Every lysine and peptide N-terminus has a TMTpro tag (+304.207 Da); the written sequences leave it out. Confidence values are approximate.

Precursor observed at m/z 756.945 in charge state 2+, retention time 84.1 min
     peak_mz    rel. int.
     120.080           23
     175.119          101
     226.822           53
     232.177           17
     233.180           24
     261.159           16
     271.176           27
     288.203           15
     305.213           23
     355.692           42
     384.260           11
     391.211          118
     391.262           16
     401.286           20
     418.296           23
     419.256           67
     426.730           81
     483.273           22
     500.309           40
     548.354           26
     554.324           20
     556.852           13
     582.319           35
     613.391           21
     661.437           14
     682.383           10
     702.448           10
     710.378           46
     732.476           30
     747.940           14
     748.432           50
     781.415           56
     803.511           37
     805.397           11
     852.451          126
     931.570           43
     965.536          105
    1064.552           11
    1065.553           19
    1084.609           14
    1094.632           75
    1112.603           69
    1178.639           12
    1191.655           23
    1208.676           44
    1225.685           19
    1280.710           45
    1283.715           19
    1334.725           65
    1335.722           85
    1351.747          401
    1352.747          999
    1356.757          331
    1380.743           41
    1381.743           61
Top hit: NYQAALFILR (very high, 99%)
Modifications: only the fixed ones
Elemental formula: C65[13C]7H114N16[15N]2O17
Calculated mass: 1511.8785 Da
Explained intensity: 29%
Cleavages seen: 9 of 9
Neutral mass: 1511.875 Da
Residues whose order the peaks leave open: none
What each peak is: immonium F = 120.080, y1 = 175.119, y2-NH3 = 271.176, y2 = 288.203, cleaved tag = 305.213, y3-NH3 = 384.260, a1 = 391.262, y3 = 401.286, b1 = 419.256, y4 = 548.354, a2 = 554.324, b2 = 582.319, y5 = 661.437, a3 = 682.383, b3 = 710.378, y6 = 732.476, parent-H2O++ = 747.940, parent-NH3++ = 748.432, b4 = 781.415, y7 = 803.511, b5 = 852.451, y8 = 931.570, b6 = 965.536, a7 = 1084.609, y9 = 1094.632, b7 = 1112.603, b8 = 1225.685

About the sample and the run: Digest: trypsin. Run on Orbitrap Fusion Lumos.